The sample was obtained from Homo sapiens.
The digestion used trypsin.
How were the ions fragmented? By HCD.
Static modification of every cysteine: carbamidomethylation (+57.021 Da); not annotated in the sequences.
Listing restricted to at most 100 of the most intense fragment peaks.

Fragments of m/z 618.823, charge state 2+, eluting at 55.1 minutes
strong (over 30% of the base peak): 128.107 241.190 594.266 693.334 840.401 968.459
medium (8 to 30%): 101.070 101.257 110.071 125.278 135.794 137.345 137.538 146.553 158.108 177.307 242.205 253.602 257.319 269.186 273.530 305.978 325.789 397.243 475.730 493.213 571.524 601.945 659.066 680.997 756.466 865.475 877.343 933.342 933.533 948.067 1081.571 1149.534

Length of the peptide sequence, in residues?
Residues: 10.

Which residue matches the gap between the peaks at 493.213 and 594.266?
A difference of 101.053 is observed; it matches threonine (T), residue mass 101.048.

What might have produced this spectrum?
(ac)-LLQFVTGTCR
Probability: 99%
Runners-up: none close

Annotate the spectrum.
493.213: y4
594.266: y5
693.334: y6
840.401: y7
968.459: y8
269.186: b2
397.243: b3
475.730: y8-H2O^2+
128.107: a1
241.190: a2
101.070: immonium Q

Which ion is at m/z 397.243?
The peak at m/z 397.243 is assigned to b3, which represents the first 3 residues (LLQ), charge 1+.

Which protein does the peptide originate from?
E3 ubiquitin-protein ligase Itchy homolog (ITCH, Q96J02), residues 827 to 836 (shared; other genes: 2).